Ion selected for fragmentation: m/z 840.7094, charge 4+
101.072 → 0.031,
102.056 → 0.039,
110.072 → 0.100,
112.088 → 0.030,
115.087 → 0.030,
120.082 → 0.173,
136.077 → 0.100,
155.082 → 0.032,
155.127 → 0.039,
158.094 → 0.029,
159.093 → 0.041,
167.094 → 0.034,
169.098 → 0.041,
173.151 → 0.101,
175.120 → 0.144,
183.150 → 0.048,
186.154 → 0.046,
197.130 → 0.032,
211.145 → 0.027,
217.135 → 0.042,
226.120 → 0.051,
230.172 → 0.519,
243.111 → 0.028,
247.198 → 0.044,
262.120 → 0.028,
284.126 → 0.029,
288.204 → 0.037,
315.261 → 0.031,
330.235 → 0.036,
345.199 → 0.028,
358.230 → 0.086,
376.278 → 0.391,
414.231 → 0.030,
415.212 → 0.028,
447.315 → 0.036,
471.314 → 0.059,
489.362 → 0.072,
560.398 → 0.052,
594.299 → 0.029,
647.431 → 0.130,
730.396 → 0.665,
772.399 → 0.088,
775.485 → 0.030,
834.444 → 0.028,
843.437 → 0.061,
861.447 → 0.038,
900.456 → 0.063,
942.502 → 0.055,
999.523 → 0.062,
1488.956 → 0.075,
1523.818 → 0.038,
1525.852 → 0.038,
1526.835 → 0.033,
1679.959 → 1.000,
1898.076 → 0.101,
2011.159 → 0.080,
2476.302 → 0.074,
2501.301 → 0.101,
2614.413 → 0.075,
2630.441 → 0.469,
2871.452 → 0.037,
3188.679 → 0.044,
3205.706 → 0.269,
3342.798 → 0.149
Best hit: [TMT6plex]-QLSGDPFNNFISANDK[TMT6plex]GSLVQGTIK[TMT6plex] + a sodium ion in place of a proton (+21.982 Da) (site open) (40%)
Neutral mass: 3358.808 Da
Identified fragments: [(101.07, "Imm-Q"), (120.08, "Imm-F"), (230.17, "cleaved tag"), (330.24, "a1"), (358.23, "b1"), (376.28, "y1"), (471.31, "b2"), (489.36, "y2"), (647.43, "y4"), (730.40, "b5"), (775.49, "y5"), (1488.96, "y10"), (1898.08, "y14"), (2011.16, "y15"), (2630.44, "y20"), (2871.45, "b23")]

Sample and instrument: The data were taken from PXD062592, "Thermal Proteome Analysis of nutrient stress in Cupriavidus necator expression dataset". Species sampled: Cupriavidus necator H16. The sample: strain: H16; material: cells. Enzyme used for proteolysis: trypsin. Mass spectrometer used: Q Exactive. Fragment m/z values are singly charged equivalents where a charge could be assigned, and as recorded otherwise.